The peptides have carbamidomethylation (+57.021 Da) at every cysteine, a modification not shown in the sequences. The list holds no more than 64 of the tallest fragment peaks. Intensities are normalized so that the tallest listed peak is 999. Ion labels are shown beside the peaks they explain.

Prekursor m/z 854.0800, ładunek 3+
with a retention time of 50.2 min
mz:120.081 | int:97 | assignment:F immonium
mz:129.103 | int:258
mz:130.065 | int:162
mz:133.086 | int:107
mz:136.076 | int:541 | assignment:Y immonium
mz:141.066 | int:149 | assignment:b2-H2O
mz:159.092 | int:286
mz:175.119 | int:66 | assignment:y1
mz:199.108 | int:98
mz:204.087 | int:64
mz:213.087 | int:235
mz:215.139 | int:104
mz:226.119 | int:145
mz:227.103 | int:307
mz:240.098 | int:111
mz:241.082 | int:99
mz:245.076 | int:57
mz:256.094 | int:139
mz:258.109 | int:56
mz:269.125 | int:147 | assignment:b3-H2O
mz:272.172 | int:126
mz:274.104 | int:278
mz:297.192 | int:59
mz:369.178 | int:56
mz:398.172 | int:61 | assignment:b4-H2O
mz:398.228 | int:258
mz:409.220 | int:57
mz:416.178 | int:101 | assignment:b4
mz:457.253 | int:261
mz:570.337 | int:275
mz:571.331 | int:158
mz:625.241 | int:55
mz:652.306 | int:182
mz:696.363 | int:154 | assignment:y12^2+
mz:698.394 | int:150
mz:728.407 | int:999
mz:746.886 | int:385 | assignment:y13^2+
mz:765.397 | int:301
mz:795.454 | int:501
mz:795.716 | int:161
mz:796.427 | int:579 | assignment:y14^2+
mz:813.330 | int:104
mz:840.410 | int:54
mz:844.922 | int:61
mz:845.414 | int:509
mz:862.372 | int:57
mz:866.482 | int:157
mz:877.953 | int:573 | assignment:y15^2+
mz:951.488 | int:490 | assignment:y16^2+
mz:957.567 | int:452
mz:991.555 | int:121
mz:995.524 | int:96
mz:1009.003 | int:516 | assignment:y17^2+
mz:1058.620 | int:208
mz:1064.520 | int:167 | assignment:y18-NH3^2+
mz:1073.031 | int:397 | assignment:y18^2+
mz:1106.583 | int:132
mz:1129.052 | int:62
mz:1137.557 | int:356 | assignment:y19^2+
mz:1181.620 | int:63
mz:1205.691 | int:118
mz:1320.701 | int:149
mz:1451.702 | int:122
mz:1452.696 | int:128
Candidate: GTQEQDFYVTSETVVRVPMMSR (0.90)
Mods: none
Molecular formula: C109H174N30O37S2
Monoisotopic mass: 2559.2098 Da
Mass error: +3.3 ppm
Intensity explained: 35%
Source protein: Plasma serine protease inhibitor (SERPINA5, P05154)

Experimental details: The sample comes from Homo sapiens. The digest was prepared with trypsin. The fragmentation method was HCD.